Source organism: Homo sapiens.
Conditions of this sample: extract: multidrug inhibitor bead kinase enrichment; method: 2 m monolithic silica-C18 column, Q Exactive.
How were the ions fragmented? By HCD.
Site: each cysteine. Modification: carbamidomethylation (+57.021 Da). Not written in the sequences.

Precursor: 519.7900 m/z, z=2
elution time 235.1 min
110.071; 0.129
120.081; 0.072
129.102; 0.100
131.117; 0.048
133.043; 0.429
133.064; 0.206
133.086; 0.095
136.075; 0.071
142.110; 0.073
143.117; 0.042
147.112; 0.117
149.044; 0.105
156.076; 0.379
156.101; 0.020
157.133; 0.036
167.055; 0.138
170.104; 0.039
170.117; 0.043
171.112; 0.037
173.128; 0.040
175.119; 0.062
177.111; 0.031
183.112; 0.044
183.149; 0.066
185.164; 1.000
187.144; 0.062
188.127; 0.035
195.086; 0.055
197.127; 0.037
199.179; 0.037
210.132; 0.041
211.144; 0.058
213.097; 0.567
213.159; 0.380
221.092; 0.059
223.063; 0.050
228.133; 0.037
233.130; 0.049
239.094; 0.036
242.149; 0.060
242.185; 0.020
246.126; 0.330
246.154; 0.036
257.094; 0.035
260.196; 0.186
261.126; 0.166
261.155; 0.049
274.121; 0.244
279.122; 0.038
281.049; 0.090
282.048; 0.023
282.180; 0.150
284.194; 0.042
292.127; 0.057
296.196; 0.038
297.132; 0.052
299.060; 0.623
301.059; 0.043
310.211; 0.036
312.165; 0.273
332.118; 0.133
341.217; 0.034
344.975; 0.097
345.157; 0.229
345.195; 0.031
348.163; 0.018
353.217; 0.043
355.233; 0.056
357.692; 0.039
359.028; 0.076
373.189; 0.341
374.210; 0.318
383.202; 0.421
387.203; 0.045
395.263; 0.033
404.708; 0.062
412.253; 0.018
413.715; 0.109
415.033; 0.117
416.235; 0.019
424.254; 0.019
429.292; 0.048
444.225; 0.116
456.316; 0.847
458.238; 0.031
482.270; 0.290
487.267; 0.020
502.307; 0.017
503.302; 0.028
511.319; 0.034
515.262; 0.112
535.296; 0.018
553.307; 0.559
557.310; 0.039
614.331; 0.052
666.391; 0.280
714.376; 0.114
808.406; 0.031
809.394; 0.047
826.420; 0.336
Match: VLCLAVAVGH
Estimated confidence: 0.99
Competing matches: none
Modified residues: only the fixed ones
Formula: C46H79N13O12S
Precursor mass error: -3.6 ppm
Share of listed intensity explained: 54%
Cleavages seen: 8 of 9
Protein match: Large ribosomal subunit protein uL1 (RPL10A, P62906)
Location: 162-171
Protein's organism: Homo sapiens
Measured neutral mass: 1037.565 Da
Residues the ladder does not order: V1-L2
Assigned peaks: {"a2": 185.164, "y2": 213.097, "y6": 553.307, "imm C(cam)": 133.043, "y4": 383.202, "b2": 213.159, "y1": 156.076, "b3": 373.189, "y8": 826.420, "int. LC-CO": 246.126, "y5": 482.270, "y7": 666.391, "y3": 312.165, "int. LC": 274.121, "int. CLA": 345.157, "imm H": 110.071, "int. CLAV": 444.225, "y8^2": 413.715, "int. AVA": 242.149, "int. LAVA": 355.233, "y2-H2O": 195.086, "int. LCL": 387.203, "int. LAV": 284.194, "int. AV-CO": 143.117, "b5": 557.310, "int. AVG": 228.133, "int. AV": 171.112, "int. AVAV": 341.217, "a3": 345.195}